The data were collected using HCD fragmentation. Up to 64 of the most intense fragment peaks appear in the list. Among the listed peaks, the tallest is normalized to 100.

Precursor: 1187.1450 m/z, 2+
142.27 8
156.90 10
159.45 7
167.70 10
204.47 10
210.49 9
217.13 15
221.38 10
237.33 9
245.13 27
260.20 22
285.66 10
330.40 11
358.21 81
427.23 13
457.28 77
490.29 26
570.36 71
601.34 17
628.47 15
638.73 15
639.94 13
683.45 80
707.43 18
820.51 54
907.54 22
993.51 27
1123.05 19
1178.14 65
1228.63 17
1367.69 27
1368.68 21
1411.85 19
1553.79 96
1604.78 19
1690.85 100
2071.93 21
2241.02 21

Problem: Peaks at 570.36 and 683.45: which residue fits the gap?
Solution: They sit 113.09 apart, and that matches leucine or isoleucine (L/I) (residue mass 113.08).

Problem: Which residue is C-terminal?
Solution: Residue: lysine (K).

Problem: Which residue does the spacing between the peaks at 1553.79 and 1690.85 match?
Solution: The residue matching the gap of 137.06 is histidine (H), residue mass 137.06.

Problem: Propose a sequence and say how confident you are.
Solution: PFLVLLHSVSSSLSSSELTELK
Probability: 0.99
Could also be: none

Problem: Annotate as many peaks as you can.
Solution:
260.20	y2
490.29	y4
993.51	y9
1367.69	y13
1553.79	y15
1690.85	y16
245.13	b2
358.21	b3
457.28	b4
570.36	b5
683.45	b6
820.51	b7
907.54	b8
217.13	a2
1178.14	p-18^2

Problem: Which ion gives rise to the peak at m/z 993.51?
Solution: The peak at m/z 993.51 is y9: the last 9 residues (SSSELTELK), charge 1+.

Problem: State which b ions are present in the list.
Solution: b2, b3, b4, b5, b6, b7 and b8.